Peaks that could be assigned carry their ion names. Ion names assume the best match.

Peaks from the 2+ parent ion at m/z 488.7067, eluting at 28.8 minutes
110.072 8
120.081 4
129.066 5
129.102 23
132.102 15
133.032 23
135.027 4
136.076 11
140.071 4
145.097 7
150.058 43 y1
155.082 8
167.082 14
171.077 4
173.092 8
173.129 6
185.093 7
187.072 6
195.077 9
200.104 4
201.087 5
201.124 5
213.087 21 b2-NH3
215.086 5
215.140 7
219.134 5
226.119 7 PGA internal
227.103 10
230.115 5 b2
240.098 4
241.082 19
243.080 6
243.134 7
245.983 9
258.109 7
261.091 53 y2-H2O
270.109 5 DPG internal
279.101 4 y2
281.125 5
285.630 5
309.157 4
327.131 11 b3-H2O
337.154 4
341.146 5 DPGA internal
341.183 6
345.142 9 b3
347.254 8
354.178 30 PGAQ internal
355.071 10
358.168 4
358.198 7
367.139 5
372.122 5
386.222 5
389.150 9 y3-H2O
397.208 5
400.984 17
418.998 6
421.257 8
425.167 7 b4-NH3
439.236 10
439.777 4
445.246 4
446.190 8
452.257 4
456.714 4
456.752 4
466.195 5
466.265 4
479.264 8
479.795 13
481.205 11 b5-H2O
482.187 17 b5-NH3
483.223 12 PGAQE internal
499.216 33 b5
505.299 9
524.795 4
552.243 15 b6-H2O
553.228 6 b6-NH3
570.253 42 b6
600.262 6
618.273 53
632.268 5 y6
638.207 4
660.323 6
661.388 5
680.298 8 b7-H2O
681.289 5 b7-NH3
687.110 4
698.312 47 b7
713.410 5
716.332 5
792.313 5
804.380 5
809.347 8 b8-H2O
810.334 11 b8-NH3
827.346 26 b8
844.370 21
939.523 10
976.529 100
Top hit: QTDPGAQEM 99%
Modified residues: none | Molecular formula: C38H61N11O17S | Bonds covered: 6 of 8 | From protein: Ephexin-1 (NGEF, Q8N5V2) | Residues: 119-127

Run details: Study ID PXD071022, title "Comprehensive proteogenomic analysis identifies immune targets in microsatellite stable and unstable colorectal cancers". Material from Homo sapiens was analysed. Experimental condition: material: primary tumor tissue (large intestine); clinical group: colorectal adenocarcinoma; extract: HLA class I peptides (W6/32 immunoprecipitation). Protease treatment was omitted before the peptides were measured. The instrument was Orbitrap Ascend.